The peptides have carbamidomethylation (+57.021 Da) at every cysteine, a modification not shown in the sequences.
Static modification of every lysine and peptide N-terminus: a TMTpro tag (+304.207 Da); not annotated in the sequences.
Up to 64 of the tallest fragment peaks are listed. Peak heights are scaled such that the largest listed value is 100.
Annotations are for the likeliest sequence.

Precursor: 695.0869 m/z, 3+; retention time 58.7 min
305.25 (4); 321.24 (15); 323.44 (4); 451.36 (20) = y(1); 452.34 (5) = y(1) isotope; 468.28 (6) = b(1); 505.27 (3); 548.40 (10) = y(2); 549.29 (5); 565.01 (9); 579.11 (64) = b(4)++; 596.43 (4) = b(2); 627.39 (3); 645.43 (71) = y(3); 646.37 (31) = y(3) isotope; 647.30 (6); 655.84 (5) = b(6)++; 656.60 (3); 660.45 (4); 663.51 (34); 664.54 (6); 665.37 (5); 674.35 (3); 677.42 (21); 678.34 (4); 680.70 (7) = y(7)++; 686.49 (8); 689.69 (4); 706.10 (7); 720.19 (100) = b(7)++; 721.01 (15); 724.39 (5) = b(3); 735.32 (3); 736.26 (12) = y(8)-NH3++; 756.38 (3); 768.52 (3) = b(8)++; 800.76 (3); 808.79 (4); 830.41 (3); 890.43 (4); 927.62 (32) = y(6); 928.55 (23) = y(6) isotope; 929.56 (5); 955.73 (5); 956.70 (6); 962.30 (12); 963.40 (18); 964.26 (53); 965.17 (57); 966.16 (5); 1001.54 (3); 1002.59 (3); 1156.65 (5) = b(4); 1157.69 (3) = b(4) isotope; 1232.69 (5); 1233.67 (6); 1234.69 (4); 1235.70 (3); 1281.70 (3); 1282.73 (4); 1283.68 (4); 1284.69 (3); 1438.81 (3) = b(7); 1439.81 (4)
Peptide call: YQQKPGQPPK
How sure: secure, 99%
Chemical formula: C77[13C]21H158N18[15N]6O24
Monoisotopic mass: 2082.2407 Da
Cleavages seen: 8 of 9
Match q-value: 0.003
Organism: Homo sapiens
Stretches of unproven order: P5-G6

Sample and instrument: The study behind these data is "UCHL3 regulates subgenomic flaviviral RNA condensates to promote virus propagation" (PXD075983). Species sampled: Homo sapiens. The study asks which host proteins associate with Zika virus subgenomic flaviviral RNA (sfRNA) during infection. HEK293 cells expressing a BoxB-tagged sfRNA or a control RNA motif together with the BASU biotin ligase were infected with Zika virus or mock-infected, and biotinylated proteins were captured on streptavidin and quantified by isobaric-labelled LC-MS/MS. Experimental condition: strain: HEK293; material: streptavidin pulldown of cell lysate; extract: biotinylated proteins (BASU proximity labelling, streptavidin enrichment); mixed conditions: ZIKV sfRNA-BoxB or control RNA motif, Zika virus or mock infection. Protease: trypsin. Instrument = Q Exactive HF; fragmentation = CID. Fragments were measured at unit resolution, so match them within 0.5 m/z.